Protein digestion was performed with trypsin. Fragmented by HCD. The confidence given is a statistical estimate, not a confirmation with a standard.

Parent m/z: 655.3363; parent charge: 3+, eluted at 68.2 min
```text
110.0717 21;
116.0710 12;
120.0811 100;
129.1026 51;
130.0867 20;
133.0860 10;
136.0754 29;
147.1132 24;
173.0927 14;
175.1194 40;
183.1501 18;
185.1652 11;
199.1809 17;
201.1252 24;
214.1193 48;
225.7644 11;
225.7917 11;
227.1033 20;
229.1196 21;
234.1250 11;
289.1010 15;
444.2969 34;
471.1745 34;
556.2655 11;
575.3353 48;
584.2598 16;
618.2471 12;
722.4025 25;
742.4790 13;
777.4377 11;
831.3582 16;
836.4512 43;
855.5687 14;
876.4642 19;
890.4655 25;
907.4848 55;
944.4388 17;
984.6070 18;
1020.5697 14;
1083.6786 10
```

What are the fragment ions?
y_1 +R = 175.12, y_4 +AVV = 444.30, y_5 +M = 575.34, y_6 +F = 722.40, y_7 +N = 836.45, y_8 +A = 907.48, y_9 +I = 1020.57, b_2 +VN = 214.12, b_7 = 831.36, b_8 +L = 944.44, y_8-NH3 = 890.47, int(DL-CO) = 201.13, int(PE) = 227.10, int(DL) = 229.12, int(PEED) = 471.17, int(PEEDL) = 584.26, imm F = 120.08

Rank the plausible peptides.
VNFPEEDLIANFMAVVR
How sure: confident
Other candidates: none found

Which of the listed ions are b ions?
b2, b7 and b8.

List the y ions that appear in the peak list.
y1, y4, y5, y6, y7, y8 and y9.

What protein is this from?
Ribosomal protein (CFC21_012140, A0A9R1IWT2), residues 288 to 304 (not unique: other genes encoding it, 1).

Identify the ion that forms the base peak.
m/z 120.0811 is imm F: the immonium ion of phenylalanine.